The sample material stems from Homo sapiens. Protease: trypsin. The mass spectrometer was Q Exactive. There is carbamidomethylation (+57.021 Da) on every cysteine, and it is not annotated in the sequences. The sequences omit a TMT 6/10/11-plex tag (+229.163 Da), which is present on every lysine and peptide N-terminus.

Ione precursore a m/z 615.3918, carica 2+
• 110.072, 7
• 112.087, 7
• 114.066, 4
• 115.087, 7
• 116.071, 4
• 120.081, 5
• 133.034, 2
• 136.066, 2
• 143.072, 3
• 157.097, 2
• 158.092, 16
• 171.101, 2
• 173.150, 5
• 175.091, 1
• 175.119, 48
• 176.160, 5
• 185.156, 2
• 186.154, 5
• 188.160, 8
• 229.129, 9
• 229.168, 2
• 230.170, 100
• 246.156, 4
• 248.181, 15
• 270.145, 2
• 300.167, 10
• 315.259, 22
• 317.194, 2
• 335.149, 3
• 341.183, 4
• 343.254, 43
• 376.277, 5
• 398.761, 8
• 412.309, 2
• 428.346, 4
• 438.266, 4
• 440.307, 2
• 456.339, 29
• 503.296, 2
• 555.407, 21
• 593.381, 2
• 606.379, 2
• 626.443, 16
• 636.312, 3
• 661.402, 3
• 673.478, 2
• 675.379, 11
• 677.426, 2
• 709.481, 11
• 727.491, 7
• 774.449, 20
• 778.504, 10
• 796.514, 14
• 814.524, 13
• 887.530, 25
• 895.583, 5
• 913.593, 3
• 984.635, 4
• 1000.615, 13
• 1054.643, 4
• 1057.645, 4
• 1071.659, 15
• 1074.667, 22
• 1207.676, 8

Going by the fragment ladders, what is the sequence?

For precursor m/z 615.3918 and charge 2+: neutral mass 1228.769 Da.

With water plus a proton (19.018) as the starting point, the y ladder from the C-terminus reads:
y1 175.119: +156.101 = R
y2 246.156: +71.037 = A
y3 317.194: +71.038 = A
y5 503.296: +186.102 = a gap that could be S + V
y7 675.379: +172.083 = a gap that could be A + T
y8 774.449: +99.070 = V
y9 887.530: +113.081 = L/I
Last y -> MH+ (whole peptide): 342.25 = L/I with the terminal +229.16

b ions, from the N-terminus, starting at a proton (1.007):
b1 343.254: +342.247 = L/I with the terminal +229.16
b2 456.339: +113.085 = L/I
b3 555.407: +99.068 = V
b4 626.443: +71.036 = A
b5 727.491: +101.048 = T
b6 814.524: +87.033 = S
b7 913.593: +99.069 = V
b8 984.635: +71.042 = A
End of the b ladder to MH+ - H2O: 227.13 = a gap that could be A + R, or L/I + N, or Q + V

The peptide matched here is LLVATSVAAR; its mass is calculated as 1228.771 Da. Caveat: nothing in these steps tells L from I.

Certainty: secure
Fragment annotation:
| m/z | ion |
|---|---|
| 112.087 | imm(R-NH3) |
| 158.092 | y1-NH3 |
| 175.119 | y1 |
| 229.129 | y2-NH3 |
| 230.170 | intact tag |
| 246.156 | y2 |
| 300.167 | y3-NH3 |
| 315.259 | a1 |
| 317.194 | y3 |
| 343.254 | b1 |
| 428.346 | a2 |
| 456.339 | b2 |
| 503.296 | y5 |
| 555.407 | b3 |
| 626.443 | b4 |
| 675.379 | y7 |
| 709.481 | b5-H2O |
| 727.491 | b5 |
| 774.449 | y8 |
| 796.514 | b6-H2O |
| 814.524 | b6 |
| 887.530 | y9 |
| 895.583 | b7-H2O |
| 913.593 | b7 |
| 984.635 | b8 |